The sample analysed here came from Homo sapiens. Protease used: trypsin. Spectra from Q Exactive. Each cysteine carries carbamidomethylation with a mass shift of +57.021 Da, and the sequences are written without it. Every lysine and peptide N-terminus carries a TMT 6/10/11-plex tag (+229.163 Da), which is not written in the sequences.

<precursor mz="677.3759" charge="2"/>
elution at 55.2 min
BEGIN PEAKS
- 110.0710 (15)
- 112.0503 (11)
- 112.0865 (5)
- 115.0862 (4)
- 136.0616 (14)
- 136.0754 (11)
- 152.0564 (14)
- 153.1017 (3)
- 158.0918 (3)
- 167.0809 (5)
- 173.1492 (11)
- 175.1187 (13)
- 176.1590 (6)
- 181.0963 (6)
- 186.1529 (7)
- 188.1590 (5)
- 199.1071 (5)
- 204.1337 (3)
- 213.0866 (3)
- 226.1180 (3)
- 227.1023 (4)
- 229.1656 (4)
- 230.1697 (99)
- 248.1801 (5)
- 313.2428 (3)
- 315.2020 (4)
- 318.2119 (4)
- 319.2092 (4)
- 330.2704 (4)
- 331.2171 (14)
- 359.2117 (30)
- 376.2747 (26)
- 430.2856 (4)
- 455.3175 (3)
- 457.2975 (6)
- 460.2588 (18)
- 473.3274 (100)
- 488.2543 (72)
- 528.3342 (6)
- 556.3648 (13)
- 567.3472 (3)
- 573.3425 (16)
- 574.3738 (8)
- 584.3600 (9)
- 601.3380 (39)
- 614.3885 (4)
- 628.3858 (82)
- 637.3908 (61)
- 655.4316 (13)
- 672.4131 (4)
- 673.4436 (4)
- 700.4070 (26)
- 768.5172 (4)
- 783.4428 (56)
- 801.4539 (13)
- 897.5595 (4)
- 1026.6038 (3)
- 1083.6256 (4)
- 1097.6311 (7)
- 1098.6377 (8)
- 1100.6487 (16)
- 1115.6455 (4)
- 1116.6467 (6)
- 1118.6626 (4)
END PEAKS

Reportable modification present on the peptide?
Yes, as follows: phosphorylation on T5.

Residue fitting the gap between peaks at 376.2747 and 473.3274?
Gap of 97.0527 observed, consistent with residue mass 97.0528 for proline (P).

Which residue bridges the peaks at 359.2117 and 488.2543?
A gap of 129.0426 fits glutamate (E), residue mass 129.0426.

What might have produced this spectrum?
EEIVT[Phospho]PK (0.99)

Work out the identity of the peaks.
{"230.1697": "tag ion", "331.2171": "a1+", "359.2117": "b1+", "376.2747": "y1+", "455.3175": "y2-H2O+", "460.2588": "a2+", "473.3274": "y2+", "488.2543": "b2+", "556.3648": "y3-H3PO4+", "573.3425": "a3+", "601.3380": "b3+", "628.3858": "prec-H3PO4++", "655.4316": "y4-H3PO4+", "672.4131": "a4+", "700.4070": "b4+", "768.5172": "y5-H3PO4+", "783.4428": "b5-H3PO4+", "897.5595": "y6-H3PO4+"}

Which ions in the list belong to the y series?
y1 and y2.

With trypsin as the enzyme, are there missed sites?
No missed cleavages.